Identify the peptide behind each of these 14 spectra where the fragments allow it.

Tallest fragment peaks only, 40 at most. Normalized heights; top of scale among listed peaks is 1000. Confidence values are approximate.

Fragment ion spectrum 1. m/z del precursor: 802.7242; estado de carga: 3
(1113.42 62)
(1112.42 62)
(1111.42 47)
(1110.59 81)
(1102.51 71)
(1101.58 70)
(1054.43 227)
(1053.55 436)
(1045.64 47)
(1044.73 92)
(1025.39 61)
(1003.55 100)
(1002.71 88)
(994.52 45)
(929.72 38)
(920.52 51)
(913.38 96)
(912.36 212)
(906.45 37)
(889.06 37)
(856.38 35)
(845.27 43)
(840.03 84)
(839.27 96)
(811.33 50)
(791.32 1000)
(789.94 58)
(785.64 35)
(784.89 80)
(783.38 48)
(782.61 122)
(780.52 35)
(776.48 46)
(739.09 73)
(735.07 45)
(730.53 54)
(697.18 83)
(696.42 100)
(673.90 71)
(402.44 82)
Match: WNTNNVLSTELSLTDFFPGTK + a sodium ion in place of a proton (+21.982 Da) (site open)
Confidence: good, 90%
Not ruled out: none
Interpreted peaks:
  696.42 y6
  811.33 y7
  912.36 y8
  1025.39 y9
  1112.42 y10
  782.61 y14++
  839.27 y15++
  889.06 y16++
  1053.55 y19++
  1110.59 y20++
  1044.73 y19-H2O++
  920.52 b16-H2O++
  402.44 y4 or b3
  913.38 y8 isotope

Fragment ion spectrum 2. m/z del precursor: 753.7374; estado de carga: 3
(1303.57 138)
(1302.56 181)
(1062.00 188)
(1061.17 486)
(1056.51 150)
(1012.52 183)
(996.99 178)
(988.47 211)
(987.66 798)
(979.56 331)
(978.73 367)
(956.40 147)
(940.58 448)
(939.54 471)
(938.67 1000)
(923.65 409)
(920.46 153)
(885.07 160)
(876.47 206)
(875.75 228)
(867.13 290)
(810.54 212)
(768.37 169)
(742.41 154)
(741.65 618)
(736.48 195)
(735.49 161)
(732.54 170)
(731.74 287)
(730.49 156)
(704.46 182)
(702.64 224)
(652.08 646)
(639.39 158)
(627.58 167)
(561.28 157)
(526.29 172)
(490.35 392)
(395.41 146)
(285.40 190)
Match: HFQILESTPEEDKTIPVFK as its M+1 isotope
Confidence: good, 90%
Not ruled out: none
Interpreted peaks:
  490.35 y4
  704.46 y6
  1302.56 y11
  652.08 y11++
  702.64 y12++
  810.54 y14++
  867.13 y15++
  923.65 y16++
  987.66 y17++
  1061.17 y18++
  285.40 b2
  526.29 b4
  639.39 b5
  768.37 b6
  956.40 b8
  885.07 b15++
  1056.51 b18++
  978.73 y17-H2O++
  1303.57 y11 isotope

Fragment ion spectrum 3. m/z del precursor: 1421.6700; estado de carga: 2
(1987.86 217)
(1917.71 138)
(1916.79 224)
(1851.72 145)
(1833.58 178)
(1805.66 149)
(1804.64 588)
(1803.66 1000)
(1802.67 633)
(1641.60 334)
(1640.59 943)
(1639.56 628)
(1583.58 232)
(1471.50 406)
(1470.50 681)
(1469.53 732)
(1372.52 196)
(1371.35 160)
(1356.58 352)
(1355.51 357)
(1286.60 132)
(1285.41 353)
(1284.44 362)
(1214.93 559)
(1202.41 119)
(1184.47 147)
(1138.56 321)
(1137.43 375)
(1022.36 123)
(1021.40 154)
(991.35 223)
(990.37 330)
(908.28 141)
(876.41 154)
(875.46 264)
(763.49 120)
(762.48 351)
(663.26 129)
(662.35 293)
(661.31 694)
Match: LNANPN[Deamidated]DDAIYGINAFFDLTPEEMR as its M+1 isotope
Confidence: speculative, 35%
Not ruled out: LNANPNDDAIYGIN[Deamidated]AFFDLTPEEMR as its M+1 isotope (speculative, 20%); LN[Deamidated]ANPNDDAIYGINAFFDLTPEEMR as its M+1 isotope (speculative, 15%); LNAN[Deamidated]PNDDAIYGINAFFDLTPEEMR as its M+1 isotope (speculative, 15%)
Interpreted peaks (top candidate):
  661.31 y5
  762.48 y6
  875.46 y7
  990.37 y8
  1137.43 y9
  1284.44 y10
  1355.51 y11
  1469.53 y12
  1639.56 y14
  1802.67 y15
  1214.93 y21++
  1202.41 b11
  1372.52 b13
  1851.72 b17
  908.28 b9-H2O
  1021.40 b10-H2O
  1184.47 b11-H2O
  1833.58 b17-H2O
  662.35 y5 isotope
  763.49 y6 isotope
  876.41 y7 isotope
  991.35 y8 isotope
  1138.56 y9 isotope
  1285.41 y10 isotope
  1356.58 y11 isotope
  1470.50 y12 isotope

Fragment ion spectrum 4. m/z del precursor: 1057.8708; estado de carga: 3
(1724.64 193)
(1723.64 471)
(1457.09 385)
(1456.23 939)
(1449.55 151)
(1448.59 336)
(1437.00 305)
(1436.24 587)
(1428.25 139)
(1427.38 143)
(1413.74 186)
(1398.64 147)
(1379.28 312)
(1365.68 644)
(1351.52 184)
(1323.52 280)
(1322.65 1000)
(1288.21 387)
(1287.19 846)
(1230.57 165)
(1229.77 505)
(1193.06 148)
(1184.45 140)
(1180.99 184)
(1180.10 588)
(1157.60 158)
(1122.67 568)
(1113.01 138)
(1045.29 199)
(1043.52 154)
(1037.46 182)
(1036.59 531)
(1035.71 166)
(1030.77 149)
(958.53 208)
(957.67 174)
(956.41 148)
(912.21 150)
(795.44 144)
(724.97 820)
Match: IWNLADVDGDGVLDRDEFALSMHLIDIK as its M+1 isotope
Confidence: good, 90%
Not ruled out: none
Interpreted peaks:
  956.41 y8
  958.53 y16++
  1036.59 y18++
  1122.67 y20++
  1180.10 y21++
  1229.77 y22++
  1287.19 y23++
  1322.65 y24++
  1379.28 y25++
  1436.24 y26++
  1398.64 b25++
  1456.23 b26++
  1427.38 y26-H2O++
  795.44 b7-NH3
  1351.52 b13-NH3

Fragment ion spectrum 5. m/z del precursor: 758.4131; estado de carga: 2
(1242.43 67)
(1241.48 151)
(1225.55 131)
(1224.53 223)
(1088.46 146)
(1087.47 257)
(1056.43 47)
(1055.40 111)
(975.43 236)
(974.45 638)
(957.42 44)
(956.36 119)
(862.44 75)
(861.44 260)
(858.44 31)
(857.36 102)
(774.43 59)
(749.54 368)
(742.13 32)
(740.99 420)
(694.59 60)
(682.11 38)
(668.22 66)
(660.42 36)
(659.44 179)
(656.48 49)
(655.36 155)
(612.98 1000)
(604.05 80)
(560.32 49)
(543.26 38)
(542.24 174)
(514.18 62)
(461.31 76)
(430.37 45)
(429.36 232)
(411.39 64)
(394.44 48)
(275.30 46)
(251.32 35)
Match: YQHILSDVVGEKK
Confidence: firm, 99%
Not ruled out: none
Interpreted peaks:
  275.30 y2
  461.31 y4
  560.32 y5
  659.44 y6
  774.43 y7
  861.44 y8
  974.45 y9
  1087.47 y10
  612.98 y11++
  542.24 b4
  655.36 b5
  857.36 b7
  956.36 b8
  1055.40 b9
  1241.48 b11
  604.05 y11-H2O++
  514.18 a4
  429.36 b3 or b7++
  1224.53 y11 or b11-NH3
  749.54 prec-H2O++
  656.48 b5 isotope
  660.42 y6 isotope
  858.44 b7 isotope
  862.44 y8 isotope
  975.43 y9 isotope
  1056.43 b9 isotope
  1088.46 y10 isotope
  1242.43 b11 isotope

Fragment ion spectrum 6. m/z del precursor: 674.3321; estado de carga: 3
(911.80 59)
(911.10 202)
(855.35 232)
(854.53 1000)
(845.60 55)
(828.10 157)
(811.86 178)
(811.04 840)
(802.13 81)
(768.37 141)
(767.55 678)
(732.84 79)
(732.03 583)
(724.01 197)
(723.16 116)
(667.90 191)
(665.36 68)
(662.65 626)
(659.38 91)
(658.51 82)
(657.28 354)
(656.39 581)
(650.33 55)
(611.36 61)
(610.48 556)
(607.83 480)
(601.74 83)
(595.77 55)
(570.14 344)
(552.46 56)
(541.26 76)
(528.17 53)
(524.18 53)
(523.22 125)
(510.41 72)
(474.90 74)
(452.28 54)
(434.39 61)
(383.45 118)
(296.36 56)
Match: EALSSAQN[Deamidated]SLASAKDDKER
Confidence: good, 95%
Not ruled out: none
Interpreted peaks:
  474.90 y8++
  510.41 y9++
  610.48 y11++
  667.90 y12++
  732.03 y13++
  767.55 y14++
  811.04 y15++
  854.53 y16++
  570.14 y16+++
  911.10 y17++
  845.60 y16-H2O++
  802.13 y15-H2O++ or b8

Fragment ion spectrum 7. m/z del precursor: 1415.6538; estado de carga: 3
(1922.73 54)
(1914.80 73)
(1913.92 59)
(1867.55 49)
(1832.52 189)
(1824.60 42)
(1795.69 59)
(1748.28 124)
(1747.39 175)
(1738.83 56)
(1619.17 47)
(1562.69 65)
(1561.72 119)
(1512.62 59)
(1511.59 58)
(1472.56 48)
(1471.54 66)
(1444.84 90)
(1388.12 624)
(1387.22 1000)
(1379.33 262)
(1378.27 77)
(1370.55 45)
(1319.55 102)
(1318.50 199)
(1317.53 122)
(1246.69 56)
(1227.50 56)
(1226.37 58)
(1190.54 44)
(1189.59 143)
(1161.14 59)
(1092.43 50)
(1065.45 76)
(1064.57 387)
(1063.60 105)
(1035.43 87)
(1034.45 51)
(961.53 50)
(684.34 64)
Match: AAFQ[Deamidated]YGLGNSLYADPNAIGHFDSETLQHYVQNNFTANR
Confidence: tentative, 45%
Not ruled out: AAFQYGLGNSLYADPNAIGHFDSETLQHYVQNNFTANR as its M+1 isotope (speculative, 35%)
Interpreted peaks (top candidate):
  1063.60 y9
  961.53 y16++
  1092.43 y18++
  1161.14 y19++
  1189.59 y20++
  1387.22 y24++
  1444.84 y25++
  1561.72 y27++
  1747.39 y31++
  1832.52 y33++
  1913.92 y34++

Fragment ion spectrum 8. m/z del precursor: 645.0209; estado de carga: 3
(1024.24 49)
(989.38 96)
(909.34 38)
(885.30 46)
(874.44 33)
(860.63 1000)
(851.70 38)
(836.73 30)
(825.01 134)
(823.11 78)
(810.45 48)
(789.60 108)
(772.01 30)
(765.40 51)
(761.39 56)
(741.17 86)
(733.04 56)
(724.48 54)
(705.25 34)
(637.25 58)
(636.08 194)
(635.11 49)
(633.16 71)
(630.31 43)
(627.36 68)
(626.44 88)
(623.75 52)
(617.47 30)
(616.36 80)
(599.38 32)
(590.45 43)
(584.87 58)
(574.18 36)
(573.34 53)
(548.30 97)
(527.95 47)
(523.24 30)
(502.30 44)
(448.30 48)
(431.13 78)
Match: VIAAIQQSDKLELDNFK as its M+1 isotope
Confidence: firm, 99%
Not ruled out: none
Interpreted peaks:
  523.24 y4
  636.08 y5
  765.40 y6
  733.04 y12++
  789.60 y13++
  825.01 y14++
  860.63 y15++
  724.48 b7
  527.95 b10++
  637.25 y5 isotope

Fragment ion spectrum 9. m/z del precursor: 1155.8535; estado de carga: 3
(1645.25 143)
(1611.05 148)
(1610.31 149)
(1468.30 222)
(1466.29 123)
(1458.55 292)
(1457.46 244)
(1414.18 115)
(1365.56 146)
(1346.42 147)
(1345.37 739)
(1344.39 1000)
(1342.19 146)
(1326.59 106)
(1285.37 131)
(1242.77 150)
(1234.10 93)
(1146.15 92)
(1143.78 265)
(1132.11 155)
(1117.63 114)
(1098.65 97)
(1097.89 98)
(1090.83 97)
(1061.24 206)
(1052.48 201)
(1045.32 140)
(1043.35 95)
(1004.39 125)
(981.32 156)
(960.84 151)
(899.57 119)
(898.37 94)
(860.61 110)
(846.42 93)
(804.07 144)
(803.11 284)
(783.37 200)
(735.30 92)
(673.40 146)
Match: DKDGDGFMDQEEVKNWIIPSDFDHAEAEAR as its M+1 isotope
Confidence: good, 90%
Not ruled out: none
Interpreted peaks:
  783.37 y7
  898.37 y8
  1045.32 y9
  1344.39 y12
  1457.46 y13
  1242.77 y21++
  1365.56 y23++
  1611.05 y28++
  735.30 b7
  981.32 b9
  1466.29 b13
  1004.39 b17++
  1061.24 b18++
  1610.31 b28++
  1458.55 y25-H2O++
  1345.37 y12 isotope

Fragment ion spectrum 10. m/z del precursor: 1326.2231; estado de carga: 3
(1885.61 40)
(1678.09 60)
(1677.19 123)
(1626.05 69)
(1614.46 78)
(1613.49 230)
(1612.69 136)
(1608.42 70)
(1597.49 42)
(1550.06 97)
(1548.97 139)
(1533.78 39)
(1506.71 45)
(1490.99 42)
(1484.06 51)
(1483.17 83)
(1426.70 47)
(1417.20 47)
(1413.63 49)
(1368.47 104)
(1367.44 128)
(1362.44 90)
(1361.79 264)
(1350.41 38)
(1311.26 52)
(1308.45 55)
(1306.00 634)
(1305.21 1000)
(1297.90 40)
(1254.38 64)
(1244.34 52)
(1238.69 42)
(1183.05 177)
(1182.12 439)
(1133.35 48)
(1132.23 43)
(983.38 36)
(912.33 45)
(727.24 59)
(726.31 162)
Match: FVNC[Methylthio]IEGAMNELPC[Methylthio]PPGLIYDDTASTC[Methylthio]AWPHESTR as its M+1 isotope
Confidence: fair, 75%
Not ruled out: FVN[Deamidated]C[Methylthio]IEGAMNELPC[Methylthio]PPGLIYDDTASTC[Methylthio]AWPHESTR (speculative, 10%)
The extra dalton could be deamidation or an isotope peak.
Interpreted peaks (top candidate):
  726.31 y6
  912.33 y7
  983.38 y8
  1132.23 y9
  1885.61 y16
  1133.35 y20++
  1182.12 y21++
  1305.21 y23++
  1361.79 y24++
  1483.17 y26++
  1548.97 y27++
  1612.69 y29++
  1677.19 y30++
  1254.38 b11
  1367.44 b12
  1613.49 b14
  1417.20 y25-H2O++
  1350.41 b12-NH3
  1413.63 b26-H2O++
  727.24 y6 isotope
  1368.47 b12 isotope
  1614.46 b14 isotope

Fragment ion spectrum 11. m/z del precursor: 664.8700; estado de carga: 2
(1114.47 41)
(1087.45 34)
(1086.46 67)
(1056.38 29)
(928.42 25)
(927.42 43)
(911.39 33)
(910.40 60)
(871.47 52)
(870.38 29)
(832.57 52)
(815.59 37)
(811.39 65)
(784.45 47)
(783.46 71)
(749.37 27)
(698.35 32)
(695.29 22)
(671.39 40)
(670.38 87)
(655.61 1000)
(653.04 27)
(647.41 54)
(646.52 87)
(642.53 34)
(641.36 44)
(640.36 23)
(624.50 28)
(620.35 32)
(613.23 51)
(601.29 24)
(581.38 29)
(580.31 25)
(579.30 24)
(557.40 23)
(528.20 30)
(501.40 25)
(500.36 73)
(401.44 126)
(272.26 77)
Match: QLSSEIGLVEPR as its M+1 isotope
Confidence: firm, 99%
Not ruled out: none
Interpreted peaks:
  272.26 y2
  401.44 y3
  613.23 y5
  670.38 y6
  783.46 y7
  1086.46 y10
  927.42 b9
  1056.38 b10
  528.20 b5-NH3
  640.36 b6-H2O
  641.36 b6-NH3
  698.35 b7-NH3
  811.39 b8-NH3
  910.40 b9-NH3
  655.61 prec-H2O++
  671.39 y6 isotope
  784.45 y7 isotope
  911.39 b9-NH3 isotope
  928.42 b9 isotope
  1087.45 y10 isotope

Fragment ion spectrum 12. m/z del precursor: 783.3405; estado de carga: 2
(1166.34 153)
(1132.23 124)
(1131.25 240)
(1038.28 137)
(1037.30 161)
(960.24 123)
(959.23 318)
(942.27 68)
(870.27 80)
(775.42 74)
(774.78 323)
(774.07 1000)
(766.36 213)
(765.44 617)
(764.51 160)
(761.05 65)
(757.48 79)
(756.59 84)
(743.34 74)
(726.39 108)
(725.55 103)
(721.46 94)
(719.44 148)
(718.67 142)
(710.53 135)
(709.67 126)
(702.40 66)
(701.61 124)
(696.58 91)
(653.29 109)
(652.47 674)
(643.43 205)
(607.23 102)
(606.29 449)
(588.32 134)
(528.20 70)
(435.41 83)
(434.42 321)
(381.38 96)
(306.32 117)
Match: NFHENTTDGDMRK as its M+1 isotope
Confidence: firm, 98%
Not ruled out: none
Interpreted peaks:
  606.29 y5
  1037.30 y9
  1166.34 y10
  652.47 y11++
  528.20 b4
  743.34 b6
  959.23 b8
  1131.25 b10
  709.67 b12++
  942.27 b8-NH3
  774.07 prec-H2O++
  774.78 prec-NH3++
  607.23 y5 isotope
  960.24 b8 isotope
  1132.23 b10 isotope

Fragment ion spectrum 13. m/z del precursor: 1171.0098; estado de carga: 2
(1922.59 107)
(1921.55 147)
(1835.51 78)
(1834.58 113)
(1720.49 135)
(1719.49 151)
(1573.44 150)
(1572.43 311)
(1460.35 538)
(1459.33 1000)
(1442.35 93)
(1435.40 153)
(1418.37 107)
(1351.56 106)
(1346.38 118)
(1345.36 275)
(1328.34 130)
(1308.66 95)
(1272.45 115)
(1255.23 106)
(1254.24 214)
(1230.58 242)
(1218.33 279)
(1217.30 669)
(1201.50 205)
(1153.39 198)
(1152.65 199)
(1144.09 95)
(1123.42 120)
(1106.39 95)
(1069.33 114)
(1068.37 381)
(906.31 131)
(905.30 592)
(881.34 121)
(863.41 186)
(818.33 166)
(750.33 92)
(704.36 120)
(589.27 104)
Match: GFTLSDFINQC[Methylthio]YSNDEDLGR as its M+1 isotope
Confidence: firm, 99%
Not ruled out: none
Interpreted peaks:
  589.27 y5
  704.36 y6
  818.33 y7
  905.30 y8
  1068.37 y9
  1217.30 y10
  1345.36 y11
  1459.33 y12
  1572.43 y13
  1719.49 y14
  1834.58 y15
  1921.55 y16
  881.34 b8
  1123.42 b10
  1272.45 b11
  1435.40 b12
  1328.34 y11-NH3
  1442.35 y12-NH3
  750.33 b7-H2O
  863.41 b8-H2O
  1106.39 b10-NH3
  1254.24 b11-H2O
  1418.37 b12-NH3
  906.31 y8 isotope
  1069.33 y9 isotope
  1218.33 y10 isotope
  1255.23 b11-H2O isotope
  1346.38 y11 isotope
  1460.35 y12 isotope
  1573.44 y13 isotope
  1720.49 y14 isotope
  1835.51 y15 isotope
  1922.59 y16 isotope

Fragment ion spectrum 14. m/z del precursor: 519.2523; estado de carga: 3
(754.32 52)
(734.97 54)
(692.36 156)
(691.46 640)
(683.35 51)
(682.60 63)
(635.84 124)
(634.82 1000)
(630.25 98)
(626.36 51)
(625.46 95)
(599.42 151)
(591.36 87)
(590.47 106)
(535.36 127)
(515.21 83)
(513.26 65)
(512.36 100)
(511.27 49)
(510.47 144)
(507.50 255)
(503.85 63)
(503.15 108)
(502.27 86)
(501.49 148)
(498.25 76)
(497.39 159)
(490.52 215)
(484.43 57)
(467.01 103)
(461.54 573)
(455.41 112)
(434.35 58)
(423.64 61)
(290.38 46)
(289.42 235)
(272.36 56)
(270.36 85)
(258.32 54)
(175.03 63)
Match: SSLAQHSSKDPENR
Confidence: firm, 99%
Not ruled out: none
Interpreted peaks:
  515.21 y4
  258.32 y4++
  630.25 y5
  467.01 y8++
  535.36 y9++
  599.42 y10++
  734.97 y13++
  490.52 y13+++
  590.47 y10-H2O++
  512.36 b10-H2O++
  625.46 b12-H2O++
  461.54 y12+++ or b13+++
  691.46 y12++ or b13++

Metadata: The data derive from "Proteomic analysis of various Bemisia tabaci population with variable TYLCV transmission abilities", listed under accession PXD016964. Species sampled: Bemisia tabaci. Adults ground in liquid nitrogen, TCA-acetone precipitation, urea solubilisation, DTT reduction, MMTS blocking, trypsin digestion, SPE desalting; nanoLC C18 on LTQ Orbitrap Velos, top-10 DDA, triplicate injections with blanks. Sample details: material: whole adult insects; medium: cotton seedlings. For digestion, trypsin was used. Source instrument: LTQ Orbitrap Velos. Low-resolution MS/MS; allow 0.5 m/z on fragment masses.